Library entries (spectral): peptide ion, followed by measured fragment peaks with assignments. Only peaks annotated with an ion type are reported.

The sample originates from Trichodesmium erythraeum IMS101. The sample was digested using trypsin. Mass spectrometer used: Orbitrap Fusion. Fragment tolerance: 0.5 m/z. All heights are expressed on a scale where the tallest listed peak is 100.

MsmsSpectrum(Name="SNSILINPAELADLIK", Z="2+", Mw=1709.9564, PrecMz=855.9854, mz=[202.15,271.14,289.12,356.21,374.20,384.18,402.21,470.26,487.31,488.31,497.26,515.30,559.35,672.40,801.48,969.49,970.50,1083.56,1084.53,1196.62,1197.62,1309.70,1310.74], intensity=[43.6,100.0,59.7,19.7,12.1,58.2,27.0,13.8,12.3,22.5,29.3,17.6,27.8,21.1,16.1,90.6,40.8,72.2,32.6,44.3,29.1,28.5,19.4], assignment=["b2","b3-18","b3","y3-17","a4","b4-18","b4","y4-18","a5","y4","b5-18","b5","y5","y6","y7","y9","y9 M+1","y10","y10 M+1","y11","y11 M+1","y12","y12 M+1"])
Estimated confidence: 0.99